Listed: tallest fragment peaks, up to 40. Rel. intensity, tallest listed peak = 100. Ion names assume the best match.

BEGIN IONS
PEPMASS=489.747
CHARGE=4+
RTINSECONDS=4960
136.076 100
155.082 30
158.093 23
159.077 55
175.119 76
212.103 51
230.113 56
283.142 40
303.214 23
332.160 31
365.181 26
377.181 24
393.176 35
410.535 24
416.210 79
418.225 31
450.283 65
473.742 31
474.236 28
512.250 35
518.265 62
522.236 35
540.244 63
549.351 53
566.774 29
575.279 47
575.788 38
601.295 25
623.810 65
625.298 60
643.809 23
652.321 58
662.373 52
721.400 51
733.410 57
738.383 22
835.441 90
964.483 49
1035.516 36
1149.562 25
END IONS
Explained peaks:
y1: 175.12
y2: 303.21
y3: 450.28
y4: 549.35
y6: 721.40
y7: 835.44
y7 2+: 418.23
y8: 964.48
y9: 1035.52
y9 2+: 518.27
y10: 1149.56
y11 2+: 623.81
y11 3+: 416.21
y12 2+: 652.32
b2: 159.08
b3: 230.11
b4: 393.18
b5: 540.24
y1-NH3: 158.09
y8-H2O 2+: 473.74
y8-NH3 2+: 474.24
y10-NH3 2+: 566.77
y12-NH3 2+: 643.81
b3-H2O: 212.10
b5-H2O: 522.24
a4: 365.18
a5: 512.25
internal GP: 155.08
internal PNA: 283.14
immonium Y: 136.08
Best hit: TGAYFLGPNAENGN(deam)VFKR, probability 0.90; or TGAYFLGPNAEN(deam)GNVFKR, probability 0.10
The peaks do not settle the modification site.
Elemental formula: C88H130N24O27
Bond coverage: 15 of 17
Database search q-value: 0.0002
Protein: Uncharacterized protein (NEMVEDRAFT_v1g208016, A7S7J3)
Protein's organism: Nematostella vectensis
Measured neutral mass: 1954.959 Da

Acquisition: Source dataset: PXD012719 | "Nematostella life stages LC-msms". Sample source (organism): Nematostella vectensis. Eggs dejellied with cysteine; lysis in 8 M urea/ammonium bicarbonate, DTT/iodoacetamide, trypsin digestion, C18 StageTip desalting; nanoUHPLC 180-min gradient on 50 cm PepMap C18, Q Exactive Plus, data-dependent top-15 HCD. Cleaved with trypsin. These are HCD spectra.